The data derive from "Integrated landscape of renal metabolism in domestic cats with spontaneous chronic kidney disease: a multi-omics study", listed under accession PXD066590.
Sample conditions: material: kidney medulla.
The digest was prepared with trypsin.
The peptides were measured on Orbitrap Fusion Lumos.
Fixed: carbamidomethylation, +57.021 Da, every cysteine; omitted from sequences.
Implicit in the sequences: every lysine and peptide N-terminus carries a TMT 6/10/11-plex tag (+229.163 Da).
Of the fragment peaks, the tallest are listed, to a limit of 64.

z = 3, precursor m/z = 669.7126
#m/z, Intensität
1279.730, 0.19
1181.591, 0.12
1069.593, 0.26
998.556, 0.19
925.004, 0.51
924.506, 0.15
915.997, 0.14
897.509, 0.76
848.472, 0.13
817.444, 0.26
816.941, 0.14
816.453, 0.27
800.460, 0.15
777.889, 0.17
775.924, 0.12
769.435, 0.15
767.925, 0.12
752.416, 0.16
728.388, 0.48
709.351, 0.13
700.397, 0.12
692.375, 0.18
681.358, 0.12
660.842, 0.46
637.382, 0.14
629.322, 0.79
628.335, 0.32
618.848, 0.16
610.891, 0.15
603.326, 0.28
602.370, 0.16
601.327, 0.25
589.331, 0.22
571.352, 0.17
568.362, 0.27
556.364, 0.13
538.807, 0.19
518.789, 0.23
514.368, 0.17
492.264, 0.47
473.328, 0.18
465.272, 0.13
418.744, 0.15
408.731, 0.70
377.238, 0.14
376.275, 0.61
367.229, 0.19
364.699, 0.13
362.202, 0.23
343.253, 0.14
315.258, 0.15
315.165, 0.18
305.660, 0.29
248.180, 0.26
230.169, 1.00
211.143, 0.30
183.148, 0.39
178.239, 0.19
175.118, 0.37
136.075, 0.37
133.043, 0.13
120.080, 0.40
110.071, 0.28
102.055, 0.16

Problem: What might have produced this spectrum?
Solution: FDHVPLATPNGDILIR
Confidence: 0.99

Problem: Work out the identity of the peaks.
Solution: 175.12 = y1 +R, 514.37 = y4 +ILI, 800.46 = y7 +NGD, 897.51 = y8 +P, 998.56 = y9 +T, 1069.59 = y10 +A, 1279.73 = y12 +PL, 377.24 = b1 +F, 492.26 = b2 +D, 629.32 = b3 +H, 315.17 = b3^2+, 728.39 = b4 +V, 364.70 = b4^2+, 681.36 = b11-NH3^2+, 601.33 = a3, 700.40 = a4, 110.07 = H immonium, 120.08 = F immonium, 230.17 = cleaved tag

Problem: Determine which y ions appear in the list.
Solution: y1, y4, y7, y8, y9, y10 and y12.